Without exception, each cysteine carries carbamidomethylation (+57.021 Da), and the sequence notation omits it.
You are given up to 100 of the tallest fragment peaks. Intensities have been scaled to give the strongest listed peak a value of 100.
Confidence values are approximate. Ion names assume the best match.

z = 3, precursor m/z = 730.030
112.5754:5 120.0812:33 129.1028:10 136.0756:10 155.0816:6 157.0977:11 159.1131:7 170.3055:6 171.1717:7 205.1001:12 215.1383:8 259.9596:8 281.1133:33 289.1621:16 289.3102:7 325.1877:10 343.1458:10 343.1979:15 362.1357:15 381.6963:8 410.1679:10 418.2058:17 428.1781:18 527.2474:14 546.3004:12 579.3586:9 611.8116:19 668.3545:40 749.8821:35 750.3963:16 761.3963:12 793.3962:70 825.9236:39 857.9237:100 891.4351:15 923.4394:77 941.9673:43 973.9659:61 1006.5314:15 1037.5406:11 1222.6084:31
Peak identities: y14++ (857.9237); y15++ (923.4394); y13++ (793.3962); y16++ (973.9659); y16-CH4SO++ (941.9673); y11++ (668.3545); y14-CH4SO++ (825.9236); y12++ (749.8821); y10 (1222.6084); y10++ (611.8116); y3 (418.2058); y2 (289.1621); y15-CH4SO++ (891.4351); y8 (1006.5314); internal TME (362.1357); b4 (343.1979); y4 (546.3004); y13-CH4SO++ (761.3963); Imm-Y (136.0756); b4-H2O (325.1877); internal IT (215.1383)
Candidates:
- AGITMESYLSESLM(ox)LKENR (confidence 0.90)
Theoretical neutral mass: 2187.0552 Da
Intensity explained: 73%
Bonds covered: 11 of 18
Protein match: Cyclin-H (CCNH, P51946)
Location: 224-242
Observed mass: 2187.068 Da
Order not fixed by the main ion series: A1-I3, S10-E11, S12-L15, N18-R19

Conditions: The sample comes from Homo sapiens. Digestion of the proteins employed trypsin. MS2 fragmentation method: HCD.